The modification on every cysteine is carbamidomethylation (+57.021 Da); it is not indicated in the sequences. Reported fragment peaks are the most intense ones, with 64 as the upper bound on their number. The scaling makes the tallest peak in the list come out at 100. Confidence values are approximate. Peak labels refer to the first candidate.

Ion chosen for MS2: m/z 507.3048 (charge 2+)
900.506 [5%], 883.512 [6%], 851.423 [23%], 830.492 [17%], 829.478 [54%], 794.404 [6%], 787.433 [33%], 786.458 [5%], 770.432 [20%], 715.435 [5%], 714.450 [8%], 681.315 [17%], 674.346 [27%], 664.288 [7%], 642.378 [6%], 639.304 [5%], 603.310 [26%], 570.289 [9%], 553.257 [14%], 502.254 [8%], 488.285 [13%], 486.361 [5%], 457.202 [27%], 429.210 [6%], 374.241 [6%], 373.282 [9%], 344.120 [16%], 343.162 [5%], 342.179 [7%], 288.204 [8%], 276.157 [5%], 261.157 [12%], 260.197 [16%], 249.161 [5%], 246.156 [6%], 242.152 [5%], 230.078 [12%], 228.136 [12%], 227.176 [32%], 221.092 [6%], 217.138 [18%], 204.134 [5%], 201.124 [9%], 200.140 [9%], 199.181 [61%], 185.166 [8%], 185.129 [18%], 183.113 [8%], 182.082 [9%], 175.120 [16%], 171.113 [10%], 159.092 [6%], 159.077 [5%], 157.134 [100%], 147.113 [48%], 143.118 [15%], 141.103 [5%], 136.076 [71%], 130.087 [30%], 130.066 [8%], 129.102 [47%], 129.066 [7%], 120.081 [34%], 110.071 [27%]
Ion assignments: 129.10 [y1-H2O+], 130.09 [y1-NH3+], 147.11 [y1+], 157.13 [a2+], 185.13 [b2+], 260.20 [y2+], 342.18 [int(NNI)], 343.16 [int(LDN)], 344.12 [int(DNN)], 373.28 [y3+], 457.20 [int(LDNN)], 486.36 [y4+], 714.45 [y6+], 829.48 [y7+]
Interpretation: ALDNNIIIK
Posterior probability: 0.99
Modifications: none | Molecular formula: C45H80N12O14 | Precursor error: +3.3 ppm | Bond coverage: 6 of 8 | Observed mass: 1012.595 Da

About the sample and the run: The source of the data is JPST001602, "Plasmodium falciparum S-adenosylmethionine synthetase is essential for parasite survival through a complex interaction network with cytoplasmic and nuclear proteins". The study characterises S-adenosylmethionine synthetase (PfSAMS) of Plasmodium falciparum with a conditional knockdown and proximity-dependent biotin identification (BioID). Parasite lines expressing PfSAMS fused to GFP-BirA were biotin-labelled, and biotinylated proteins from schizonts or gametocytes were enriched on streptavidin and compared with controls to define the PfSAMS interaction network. Sample conditions: organism: Plasmodium falciparum; strain: NF54; extract: streptavidin pull-down of biotinylated proteins; method: nanoLC-MS/MS Orbitrap Exploris 480 DDA positive mode. The proteins had been digested by trypsin. The data were collected using HCD fragmentation.